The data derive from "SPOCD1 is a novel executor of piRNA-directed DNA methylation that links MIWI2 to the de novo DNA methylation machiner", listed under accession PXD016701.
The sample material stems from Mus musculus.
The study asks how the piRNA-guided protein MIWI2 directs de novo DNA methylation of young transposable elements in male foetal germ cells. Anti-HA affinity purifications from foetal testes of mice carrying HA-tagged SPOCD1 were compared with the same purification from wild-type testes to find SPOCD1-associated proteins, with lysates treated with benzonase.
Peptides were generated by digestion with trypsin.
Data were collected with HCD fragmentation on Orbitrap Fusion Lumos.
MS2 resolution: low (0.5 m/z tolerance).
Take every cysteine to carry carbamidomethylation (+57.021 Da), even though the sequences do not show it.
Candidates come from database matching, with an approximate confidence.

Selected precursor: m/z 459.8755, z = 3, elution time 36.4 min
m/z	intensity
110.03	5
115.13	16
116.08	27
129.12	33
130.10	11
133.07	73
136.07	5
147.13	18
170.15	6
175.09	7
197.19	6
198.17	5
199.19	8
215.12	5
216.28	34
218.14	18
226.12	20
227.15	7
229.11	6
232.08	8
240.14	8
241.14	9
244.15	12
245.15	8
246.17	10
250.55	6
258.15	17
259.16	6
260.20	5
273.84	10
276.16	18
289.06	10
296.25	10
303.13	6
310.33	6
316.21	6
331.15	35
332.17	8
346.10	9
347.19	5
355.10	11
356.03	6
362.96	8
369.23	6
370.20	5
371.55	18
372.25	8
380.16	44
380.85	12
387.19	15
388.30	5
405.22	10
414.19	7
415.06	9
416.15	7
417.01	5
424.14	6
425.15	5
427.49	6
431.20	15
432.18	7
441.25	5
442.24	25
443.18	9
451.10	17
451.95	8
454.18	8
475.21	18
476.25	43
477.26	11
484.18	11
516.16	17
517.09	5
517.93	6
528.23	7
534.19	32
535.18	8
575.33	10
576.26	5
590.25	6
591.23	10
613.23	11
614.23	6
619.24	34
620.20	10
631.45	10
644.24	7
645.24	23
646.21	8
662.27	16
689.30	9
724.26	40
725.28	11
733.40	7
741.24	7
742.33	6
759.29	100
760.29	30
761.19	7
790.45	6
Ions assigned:
mz,ion
129.12,y(1)-H2O
147.13,y(1)
258.15,y(2)-H2O
276.16,y(2)
289.06,b(2)
346.10,b(3)
380.16,y(6)²⁺
387.19,y(3)-H2O
388.30,y(3)-H2O isotope
405.22,y(3)
431.20,a(4)
441.25,b(4)-H2O
516.16,y(4)-H2O
517.09,y(4)-H2O isotope
534.19,y(4)
535.18,y(4) isotope
619.24,b(5)
620.20,b(5) isotope
662.27,y(5)
759.29,y(6)
760.29,y(6) isotope
Call: KCGICPQEEEK
How sure: 99%
Competing matches: none found
Share of listed intensity explained: 33% | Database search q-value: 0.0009 | Protein: SPOC domain-containing protein 1 (Spocd1, B1ASB6) | Location: 106-116 | Precursor neutral mass: 1376.605 Da